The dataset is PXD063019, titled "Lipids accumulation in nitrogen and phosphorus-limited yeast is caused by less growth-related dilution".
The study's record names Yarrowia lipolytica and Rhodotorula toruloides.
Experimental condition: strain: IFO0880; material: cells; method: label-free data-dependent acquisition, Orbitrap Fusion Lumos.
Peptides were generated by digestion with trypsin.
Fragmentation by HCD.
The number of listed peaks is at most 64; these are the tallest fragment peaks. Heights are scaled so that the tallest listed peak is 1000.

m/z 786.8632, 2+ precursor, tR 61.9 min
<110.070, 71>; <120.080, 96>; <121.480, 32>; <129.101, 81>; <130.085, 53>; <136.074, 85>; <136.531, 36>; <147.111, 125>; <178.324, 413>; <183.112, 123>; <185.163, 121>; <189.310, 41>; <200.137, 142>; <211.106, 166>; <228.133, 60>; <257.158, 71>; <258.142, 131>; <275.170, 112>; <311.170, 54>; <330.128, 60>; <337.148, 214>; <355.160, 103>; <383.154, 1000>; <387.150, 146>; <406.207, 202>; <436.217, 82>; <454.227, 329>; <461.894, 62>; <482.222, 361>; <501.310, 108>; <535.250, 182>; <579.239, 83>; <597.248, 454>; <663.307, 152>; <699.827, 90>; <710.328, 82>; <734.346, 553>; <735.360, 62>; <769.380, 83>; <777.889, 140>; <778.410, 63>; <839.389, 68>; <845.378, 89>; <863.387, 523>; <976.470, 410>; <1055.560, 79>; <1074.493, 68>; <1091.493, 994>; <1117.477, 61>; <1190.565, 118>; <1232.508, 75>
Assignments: [(147.11, "y1 +K"), (275.17, "y2 +Q"), (406.21, "y3 +M"), (535.25, "y4 +E"), (663.31, "y5 +Q"), (734.35, "y6 +A"), (863.39, "y7 +E"), (976.47, "y8 +L"), (1091.49, "y9 +D"), (1190.57, "y10 +V"), (211.11, "b2 +[Gln->pyro-Glu]-QV"), (383.15, "b4 +GD"), (482.22, "b5 +V"), (597.25, "b6 +D"), (710.33, "b7 +L"), (129.10, "y1-H2O"), (130.09, "y1-NH3"), (257.16, "y2-H2O"), (258.14, "y2-NH3"), (845.38, "y7-H2O"), (579.24, "b6-H2O"), (183.11, "a2"), (355.16, "a4"), (454.23, "a5"), (330.13, "internal DVD"), (387.15, "internal GDVD")]
Interpretation: [Gln->pyro-Glu]-QVGDVDLEAQEMQK 0.99
Modified residues: cyclisation to pyroglutamate on the N-terminus
Calculated monoisotopic mass: 1571.7137 Da
Mass error: -1.2 ppm
Intensity explained: 74%
Bond coverage: 11 of 13
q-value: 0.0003
Precursor neutral mass: 1571.712 Da
Residues whose order the peaks leave open: Q1-V2, G3-D4